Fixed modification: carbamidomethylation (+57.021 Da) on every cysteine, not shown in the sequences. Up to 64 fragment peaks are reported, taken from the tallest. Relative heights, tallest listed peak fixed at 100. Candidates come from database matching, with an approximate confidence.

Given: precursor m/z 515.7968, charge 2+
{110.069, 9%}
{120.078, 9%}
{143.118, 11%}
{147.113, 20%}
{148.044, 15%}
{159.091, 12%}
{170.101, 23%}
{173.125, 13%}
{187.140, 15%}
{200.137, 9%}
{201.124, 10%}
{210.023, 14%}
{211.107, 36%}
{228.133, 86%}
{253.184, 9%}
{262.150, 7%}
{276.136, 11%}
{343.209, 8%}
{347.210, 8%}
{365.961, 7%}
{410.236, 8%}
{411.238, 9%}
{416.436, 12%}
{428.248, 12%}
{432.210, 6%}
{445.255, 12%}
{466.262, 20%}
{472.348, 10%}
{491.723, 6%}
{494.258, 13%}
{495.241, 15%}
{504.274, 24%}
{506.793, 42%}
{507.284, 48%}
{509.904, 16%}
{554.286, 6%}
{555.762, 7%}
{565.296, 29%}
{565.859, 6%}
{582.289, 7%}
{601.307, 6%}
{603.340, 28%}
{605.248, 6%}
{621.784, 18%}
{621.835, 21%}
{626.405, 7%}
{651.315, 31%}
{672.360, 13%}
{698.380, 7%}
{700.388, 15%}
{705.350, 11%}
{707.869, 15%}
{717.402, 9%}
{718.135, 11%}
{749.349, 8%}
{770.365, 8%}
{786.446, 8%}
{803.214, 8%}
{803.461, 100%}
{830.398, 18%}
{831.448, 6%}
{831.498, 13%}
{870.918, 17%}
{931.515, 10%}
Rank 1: VQSLVDTIR - 95%
Formula: C44H79N13O15; Error: -2.7 ppm; Explained intensity: 42%; Cleavages seen: 4 of 8; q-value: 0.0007
Fragment matches: a2 at 200.137 | int(SL) at 201.124 | b2-NH3 at 211.107 | b2 at 228.133 | b4-H2O at 410.236 | b4 at 428.248 | y8(2+) at 466.262 | y4 at 504.274 | precursor-H2O(2+) at 506.793 | precursor-NH3(2+) at 507.284 | y5 at 603.340 | y7 at 803.461 | y8 at 931.515

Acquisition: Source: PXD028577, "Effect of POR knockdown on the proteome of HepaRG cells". The sample analysed here came from Homo sapiens. The sample: strain: HepaRG; material: differentiated HepaRG cells. Enzymatic digestion was performed using trypsin. Run on 6550 iFunnel Q-TOF LC/MS.